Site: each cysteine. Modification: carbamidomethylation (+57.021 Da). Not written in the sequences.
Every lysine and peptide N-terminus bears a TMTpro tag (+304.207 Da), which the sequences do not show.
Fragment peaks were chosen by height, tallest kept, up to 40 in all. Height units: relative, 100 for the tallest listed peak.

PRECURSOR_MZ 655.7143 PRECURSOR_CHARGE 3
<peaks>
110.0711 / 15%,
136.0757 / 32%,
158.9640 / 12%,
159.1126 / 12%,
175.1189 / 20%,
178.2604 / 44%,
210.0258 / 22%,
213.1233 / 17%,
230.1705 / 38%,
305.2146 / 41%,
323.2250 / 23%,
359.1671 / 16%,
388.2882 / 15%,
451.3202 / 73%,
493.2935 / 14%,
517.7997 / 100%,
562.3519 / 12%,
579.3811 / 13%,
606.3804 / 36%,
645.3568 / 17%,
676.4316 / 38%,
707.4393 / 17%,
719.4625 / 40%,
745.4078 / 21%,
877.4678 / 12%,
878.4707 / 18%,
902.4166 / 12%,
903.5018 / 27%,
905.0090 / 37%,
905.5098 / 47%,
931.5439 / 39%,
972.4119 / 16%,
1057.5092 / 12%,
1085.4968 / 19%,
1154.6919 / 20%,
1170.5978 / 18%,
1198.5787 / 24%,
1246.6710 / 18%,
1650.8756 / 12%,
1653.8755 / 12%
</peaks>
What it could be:
  TSLIPDSRDPQK, probability 0.99
Error: +1.2 ppm
Matched intensity: 44%
Bond coverage: 7 of 11
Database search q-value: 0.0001
Protein: Arf-GAP domain and FG repeat-containing protein 2 (Agfg2, Q80WC7)
Precursor neutral mass: 1964.121 Da
Peak annotations: 305.2146 whole tag; 359.1671 int(DSR); 451.3202 y1; 493.2935 b2; 517.7997 y6(2+); 562.3519 y2-NH3; 579.3811 y2; 606.3804 b3; 645.3568 b9(2+); 676.4316 y3; 719.4625 b4; 931.5439 b6; 1246.6710 y8

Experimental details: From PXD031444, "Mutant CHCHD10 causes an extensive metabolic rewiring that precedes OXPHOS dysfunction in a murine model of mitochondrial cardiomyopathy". The sample derives from Mus musculus. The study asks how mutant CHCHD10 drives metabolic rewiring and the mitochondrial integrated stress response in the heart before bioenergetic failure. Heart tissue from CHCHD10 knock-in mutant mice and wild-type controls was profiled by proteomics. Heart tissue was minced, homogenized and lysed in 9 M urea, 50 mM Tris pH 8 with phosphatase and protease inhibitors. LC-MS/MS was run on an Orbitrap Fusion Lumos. Conditions of this sample: material: heart. The sample was digested using trypsin. Instrument: Orbitrap Fusion Lumos, HCD.